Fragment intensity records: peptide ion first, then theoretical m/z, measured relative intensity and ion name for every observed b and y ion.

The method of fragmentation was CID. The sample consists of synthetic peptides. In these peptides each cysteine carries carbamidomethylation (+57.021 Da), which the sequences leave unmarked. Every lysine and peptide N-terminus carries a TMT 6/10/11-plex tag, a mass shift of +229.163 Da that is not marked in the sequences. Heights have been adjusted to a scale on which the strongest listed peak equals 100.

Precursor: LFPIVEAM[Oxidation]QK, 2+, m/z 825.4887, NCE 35
add_peak(343.254, 53) "b1"
add_peak(376.276, 10) "y1"
add_peak(490.323, 100) "b2"
add_peak(504.334, 7) "y2"
add_peak(580.831, 3) "y8 2+"
add_peak(587.375, 13) "b3"
add_peak(651.370, 6) "y3"
add_peak(654.365, 11) "y9 2+"
add_peak(700.460, 18) "b4"
add_peak(722.407, 17) "y4"
add_peak(799.528, 20) "b5"
add_peak(851.449, 14) "y5"
add_peak(928.570, 23) "b6"
add_peak(950.518, 14) "y6"
add_peak(999.608, 14) "b7"
add_peak(1063.602, 4) "y7"
add_peak(1146.643, 4) "b8"
add_peak(1160.655, 92) "y8"
add_peak(1274.702, 4) "b9"
add_peak(1307.723, 29) "y9"

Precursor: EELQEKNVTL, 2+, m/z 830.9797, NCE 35
add_peak(359.213, 7) "b1"
add_peak(488.255, 16) "b2"
add_peak(601.339, 10) "b3"
add_peak(608.353, 15) "b6 2+"
add_peak(651.877, 8) "y9 2+"
add_peak(665.374, 56) "b7 2+"
add_peak(714.909, 100) "b8 2+"
add_peak(729.398, 13) "b4"
add_peak(765.432, 36) "b9 2+"
add_peak(803.519, 16) "y5"
add_peak(858.441, 14) "b5"
add_peak(932.561, 9) "y6"
add_peak(1060.620, 9) "y7"
add_peak(1173.704, 12) "y8"
add_peak(1215.698, 2) "b6"
add_peak(1302.747, 8) "y9"

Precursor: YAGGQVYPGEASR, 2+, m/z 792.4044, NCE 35
add_peak(333.188, 17) "y3"
add_peak(393.234, 32) "b1"
add_peak(462.231, 1) "y4"
add_peak(464.271, 21) "b2"
add_peak(519.252, 4) "y5"
add_peak(521.292, 10) "b3"
add_peak(578.314, 7) "b4"
add_peak(596.291, 1) "y12 2+"
add_peak(616.305, 52) "y6"
add_peak(706.372, 49) "b5"
add_peak(779.368, 23) "y7"
add_peak(805.441, 47) "b6"
add_peak(878.437, 19) "y8"
add_peak(968.504, 100) "b7"
add_peak(1006.495, 4) "y9"
add_peak(1063.517, 15) "y10"
add_peak(1065.557, 2) "b8"
add_peak(1120.538, 46) "y11"
add_peak(1122.578, 5) "b9"
add_peak(1191.575, 62) "y12"
add_peak(1251.621, 21) "b10"
add_peak(1322.658, 5) "b11"
add_peak(1409.690, 7) "b12"

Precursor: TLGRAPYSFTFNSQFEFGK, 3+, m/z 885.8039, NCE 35
add_peak(329.216, 5) "b4 2+"
add_peak(331.218, 6) "b1"
add_peak(364.734, 1) "b5 2+"
add_peak(376.276, 19) "y1"
add_peak(413.261, 1) "b6 2+"
add_peak(433.297, 27) "y2"
add_peak(444.302, 7) "b2"
add_peak(492.771, 4) "y6 2+"
add_peak(494.793, 2) "b7 2+"
add_peak(501.323, 3) "b3"
add_peak(536.287, 2) "y7 2+"
add_peak(538.309, 7) "b8 2+"
add_peak(580.366, 59) "y3"
add_peak(611.843, 5) "b9 2+"
add_peak(657.424, 7) "b4"
add_peak(662.367, 18) "b10 2+"
add_peak(666.843, 2) "y9 2+"
add_peak(709.408, 50) "y4"
add_peak(717.367, 7) "y10 2+"
add_peak(728.462, 12) "b5"
add_peak(735.901, 19) "b11 2+"
add_peak(790.901, 3) "y11 2+"
add_peak(792.922, 34) "b12 2+"
add_peak(825.514, 8) "b6"
add_peak(834.417, 7) "y12 2+"
add_peak(836.438, 35) "b13 2+"
add_peak(856.477, 81) "y5"
add_peak(900.468, 73) "b14 2+"
add_peak(964.475, 6) "y14 2+"
add_peak(974.002, 26) "b15 2+"
add_peak(984.535, 16) "y6"
add_peak(988.578, 9) "b7"
add_peak(999.994, 3) "y15 2+"
add_peak(1038.523, 100) "b16 2+"
add_peak(1071.567, 24) "y7"
add_peak(1075.610, 8) "b8"
add_peak(1078.044, 4) "y16 2+"
add_peak(1106.555, 15) "y17 2+"
add_peak(1112.057, 35) "b17 2+"
add_peak(1140.568, 10) "b18 2+"
add_peak(1163.097, 10) "y18 2+"
add_peak(1185.610, 13) "y8"
add_peak(1222.678, 8) "b9"
add_peak(1323.726, 4) "b10"
add_peak(1332.679, 7) "y9"
add_peak(1433.726, 4) "y10"
add_peak(1470.794, 8) "b11"
add_peak(1584.837, 4) "b12"
add_peak(1667.827, 2) "y12"
add_peak(1671.869, 3) "b13"
add_peak(1799.928, 1) "b14"
add_peak(1927.943, 2) "y14"

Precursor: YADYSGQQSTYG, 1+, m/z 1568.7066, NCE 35
add_peak(464.271, 6) "b2"
add_peak(579.298, 88) "b3"
add_peak(742.361, 32) "b4"
add_peak(829.393, 35) "b5"
add_peak(886.414, 20) "b6"
add_peak(990.416, 4) "y9"
add_peak(1014.473, 73) "b7"
add_peak(1142.532, 100) "b8"
add_peak(1176.480, 2) "y11"
add_peak(1229.564, 55) "b9"
add_peak(1330.611, 55) "b10"
add_peak(1493.675, 80) "b11"

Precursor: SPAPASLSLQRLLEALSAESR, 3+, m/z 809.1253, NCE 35
add_peak(262.151, 29) "y2"
add_peak(317.202, 27) "b1"
add_peak(391.194, 1) "y3"
add_peak(462.231, 9) "y4"
add_peak(485.292, 20) "b3"
add_peak(549.263, 10) "y5"
add_peak(622.852, 1) "y11 2+"
add_peak(653.382, 10) "b5"
add_peak(662.347, 10) "y6"
add_peak(669.391, 23) "b11 2+"
add_peak(686.881, 3) "y12 2+"
add_peak(725.933, 10) "b12 2+"
add_peak(733.384, 47) "y7"
add_peak(740.414, 11) "b6"
add_peak(743.423, 1) "y13 2+"
add_peak(782.475, 20) "b13 2+"
add_peak(843.481, 4) "y15 2+"
add_peak(846.996, 53) "b14 2+"
add_peak(853.498, 10) "b7"
add_peak(862.427, 17) "y8"
add_peak(882.514, 36) "b15 2+"
add_peak(886.997, 3) "y16 2+"
add_peak(922.515, 9) "y17 2+"
add_peak(939.057, 17) "b16 2+"
add_peak(940.530, 10) "b8"
add_peak(971.042, 16) "y18 2+"
add_peak(975.511, 17) "y9"
add_peak(982.573, 11) "b17 2+"
add_peak(1006.560, 4) "y19 2+"
add_peak(1018.091, 9) "b18 2+"
add_peak(1053.614, 9) "b9"
add_peak(1055.087, 100) "y20 2+"
add_peak(1082.612, 84) "b19 2+"
add_peak(1088.595, 20) "y10"
add_peak(1126.128, 30) "b20 2+"
add_peak(1181.673, 4) "b10"

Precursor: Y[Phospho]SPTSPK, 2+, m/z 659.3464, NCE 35
add_peak(331.208, 6) "y4 2+"
add_peak(376.276, 41) "y1"
add_peak(473.328, 100) "y2"
add_peak(560.361, 34) "y3"
add_peak(758.461, 32) "y5"
add_peak(845.364, 35) "b5"
add_peak(942.417, 11) "b6"

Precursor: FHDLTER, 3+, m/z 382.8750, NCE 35
add_peak(175.119, 9) "y1"
add_peak(257.652, 55) "b2 2+"
add_peak(259.650, 2) "y4 2+"
add_peak(304.162, 7) "y2"
add_peak(315.166, 100) "b3 2+"
add_peak(317.164, 1) "y5 2+"
add_peak(371.708, 31) "b4 2+"
add_peak(405.209, 66) "y3"
add_peak(422.232, 3) "b5 2+"
add_peak(486.753, 6) "b6 2+"
add_peak(514.298, 15) "b2"
add_peak(518.293, 40) "y4"
add_peak(629.324, 12) "b3"
add_peak(633.320, 35) "y5"

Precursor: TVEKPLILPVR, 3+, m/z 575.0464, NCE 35
add_peak(175.119, 10) "y1"
add_peak(331.218, 6) "b1"
add_peak(371.240, 6) "y3"
add_peak(404.276, 1) "y7 2+"
add_peak(430.286, 4) "b2"
add_peak(458.797, 34) "b4 2+"
add_peak(484.324, 8) "y4"
add_peak(507.323, 2) "b5 2+"
add_peak(559.329, 20) "b3"
add_peak(563.865, 21) "b6 2+"
add_peak(582.905, 31) "y8 2+"
add_peak(597.408, 6) "y5"
add_peak(620.407, 69) "b7 2+"
add_peak(647.426, 12) "y9 2+"
add_peak(676.950, 100) "b8 2+"
add_peak(696.961, 18) "y10 2+"
add_peak(710.492, 3) "y6"
add_peak(725.476, 15) "b9 2+"
add_peak(775.010, 55) "b10 2+"
add_peak(807.545, 26) "y7"
add_peak(916.587, 2) "b4"